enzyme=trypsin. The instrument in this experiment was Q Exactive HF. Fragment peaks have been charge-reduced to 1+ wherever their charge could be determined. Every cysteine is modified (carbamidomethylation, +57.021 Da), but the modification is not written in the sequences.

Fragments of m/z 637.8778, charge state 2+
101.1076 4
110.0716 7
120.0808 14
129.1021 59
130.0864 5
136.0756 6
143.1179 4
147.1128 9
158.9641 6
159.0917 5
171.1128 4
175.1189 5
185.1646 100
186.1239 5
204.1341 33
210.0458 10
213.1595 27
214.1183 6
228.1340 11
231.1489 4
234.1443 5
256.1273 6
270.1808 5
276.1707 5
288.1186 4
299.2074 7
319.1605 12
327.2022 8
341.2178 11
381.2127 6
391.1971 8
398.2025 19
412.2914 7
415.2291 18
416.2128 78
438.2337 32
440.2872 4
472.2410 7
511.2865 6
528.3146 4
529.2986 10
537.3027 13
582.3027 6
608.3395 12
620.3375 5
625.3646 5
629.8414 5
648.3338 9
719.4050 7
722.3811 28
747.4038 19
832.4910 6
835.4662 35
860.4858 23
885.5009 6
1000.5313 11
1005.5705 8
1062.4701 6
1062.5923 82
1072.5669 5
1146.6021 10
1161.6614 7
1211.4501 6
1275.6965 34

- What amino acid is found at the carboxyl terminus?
  Lysine [K].

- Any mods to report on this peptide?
  None.

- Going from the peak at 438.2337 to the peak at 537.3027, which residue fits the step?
  Between the peaks lies a gap of 99.0690, matching valine (V), for which the residue mass is 99.0684.

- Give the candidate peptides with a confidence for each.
  LVGGIINAVGFSK
Conf.: 0.99

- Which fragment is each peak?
  101.1076 Imm-K, 120.0808 Imm-F, 129.1021 y1-H2O, 130.0864 y1-NH3, 143.1179 int. GI-CO, 147.1128 y1, 171.1128 int. GI, 185.1646 a2, 213.1595 b2, 214.1183 int. VGG, 228.1340 int. IN, 234.1443 y2, 270.1808 b3, 299.2074 a4, 327.2022 b4, 341.2178 int. IIN, 381.2127 y3, 391.1971 int. VGFS, 412.2914 a5, 438.2337 y4, 440.2872 b5, 537.3027 y5, 608.3395 y6, 722.3811 y7, 835.4662 y8, 1005.5705 y10, 1062.5923 y11, 1161.6614 y12

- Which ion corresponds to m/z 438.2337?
  Peak at m/z 438.2337, assigned y4: the last 4 residues (GFSK), charge 1+.

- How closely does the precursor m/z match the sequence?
  Expected m/z 637.8770; deviation +1.3 ppm.

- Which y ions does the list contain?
  y1, y2, y3, y4, y5, y6, y7, y8, y10, y11 and y12.

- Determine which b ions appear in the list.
  b2, b3, b4 and b5.